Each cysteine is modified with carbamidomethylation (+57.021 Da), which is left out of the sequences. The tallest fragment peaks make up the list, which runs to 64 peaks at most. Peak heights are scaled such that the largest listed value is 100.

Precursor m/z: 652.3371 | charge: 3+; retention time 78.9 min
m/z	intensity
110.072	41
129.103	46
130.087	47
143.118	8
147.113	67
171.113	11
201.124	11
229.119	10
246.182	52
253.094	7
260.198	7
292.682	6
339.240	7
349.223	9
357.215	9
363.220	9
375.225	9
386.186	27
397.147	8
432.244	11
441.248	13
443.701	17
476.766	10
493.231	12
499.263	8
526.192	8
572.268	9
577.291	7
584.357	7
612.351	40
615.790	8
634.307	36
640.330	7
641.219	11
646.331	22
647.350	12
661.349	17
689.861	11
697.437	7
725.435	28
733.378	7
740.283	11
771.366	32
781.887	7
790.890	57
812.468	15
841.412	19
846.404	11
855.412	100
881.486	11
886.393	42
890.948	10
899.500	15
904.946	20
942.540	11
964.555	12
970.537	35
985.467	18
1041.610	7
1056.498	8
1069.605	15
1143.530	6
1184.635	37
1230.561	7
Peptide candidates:
1. AAREALLSSAVDHGSDEVK	0.99
Modifications: none
Chemical formula: C81H135N25O31
Calculated monoisotopic mass: 1953.9756 Da
Precursor error: +7.1 ppm
From protein: T-complex protein 1 subunit beta (CCT2, P78371)
Identified fragments:
- imm. H, 110.07
- y1-H2O, 129.10
- y1-NH3, 130.09
- internal AV-CO, 143.12
- y1, 147.11
- internal AV, 171.11
- internal LS, 201.12
- internal EV, 229.12
- y2, 246.18
- internal DH, 253.09
- y3-H2O, 357.22
- b7^2+, 363.22
- y3, 375.23
- y7^2+, 386.19
- internal DHGS, 397.15
- b9-H2O^2+, 441.25
- y8^2+, 443.70
- b10-H2O^2+, 476.77
- y9^2+, 493.23
- b5, 499.26
- y11^2+, 572.27
- y5, 577.29
- a6, 584.36
- b6, 612.35
- y12^2+, 615.79
- y6, 634.31
- parent-H2O^3+, 646.33
- b13^2+, 661.35
- b14^2+, 689.86
- a7, 697.44
- b7, 725.44
- b15^2+, 733.38
- y7, 771.37
- b16-H2O^2+, 781.89
- b16^2+, 790.89
- b8, 812.47
- b17-H2O^2+, 846.40
- b17^2+, 855.41
- b9-H2O, 881.49
- y8, 886.39
- b9, 899.50
- b18^2+, 904.95
- a10, 942.54
- b10, 970.54
- y9, 985.47
- a11, 1041.61
- y10, 1056.50
- b11, 1069.61
- y11, 1143.53
- b12, 1184.64
- y12, 1230.56

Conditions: The sample was obtained from Homo sapiens. The sample: method: Q Exactive, LC-MS/MS. The digestion used trypsin. Which fragmentation method? HCD.